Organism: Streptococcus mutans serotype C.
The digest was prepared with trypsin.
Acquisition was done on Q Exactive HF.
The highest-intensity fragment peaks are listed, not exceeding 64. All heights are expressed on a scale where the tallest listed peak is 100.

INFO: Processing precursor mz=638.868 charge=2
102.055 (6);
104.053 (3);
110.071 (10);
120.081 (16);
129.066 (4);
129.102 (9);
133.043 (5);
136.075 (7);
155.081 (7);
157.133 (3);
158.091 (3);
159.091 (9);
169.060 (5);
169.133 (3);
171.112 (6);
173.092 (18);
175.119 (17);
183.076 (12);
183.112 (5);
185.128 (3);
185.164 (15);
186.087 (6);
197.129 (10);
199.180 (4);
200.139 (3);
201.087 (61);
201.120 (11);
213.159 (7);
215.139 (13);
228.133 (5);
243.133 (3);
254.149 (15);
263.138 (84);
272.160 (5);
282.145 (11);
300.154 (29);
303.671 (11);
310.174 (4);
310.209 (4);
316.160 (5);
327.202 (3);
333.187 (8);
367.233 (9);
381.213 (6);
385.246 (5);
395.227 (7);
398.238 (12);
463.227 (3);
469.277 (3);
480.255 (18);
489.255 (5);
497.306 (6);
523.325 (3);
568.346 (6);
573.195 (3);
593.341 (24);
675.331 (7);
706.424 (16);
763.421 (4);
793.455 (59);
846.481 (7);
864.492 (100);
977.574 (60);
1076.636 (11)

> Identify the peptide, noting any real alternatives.
EAVIASLLFSAR
Confidence in the match: confident, 99%

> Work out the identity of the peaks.
102.055 (a1); 120.081 (Imm-F); 157.133 (int IA-CO); 158.091 (y1-NH3); 171.112 (int AV); 173.092 (a2); 175.119 (y1); 183.076 (b2-H2O); 185.128 (int IA); 185.164 (int VI-CO); 201.087 (b2); 213.159 (int VI); 272.160 (a3); 282.145 (b3-H2O); 300.154 (b3); 316.160 (y3-NH3); 333.187 (y3); 385.246 (int IASL); 395.227 (b4-H2O); 463.227 (y4-NH3); 480.255 (y4); 593.341 (y5); 706.424 (y6); 793.455 (y7); 846.481 (y8-H2O); 864.492 (y8); 977.574 (y9); 1076.636 (y10)

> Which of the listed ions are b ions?
b2 and b3.

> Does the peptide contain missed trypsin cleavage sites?
No.

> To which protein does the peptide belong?
D-3-phosphoglycerate dehydrogenase (IGS65_000500, A0AAX1K2S6), residues 90 to 101.

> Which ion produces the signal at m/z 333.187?
m/z 333.187 is y3: the last 3 residues (SAR), charge 1+.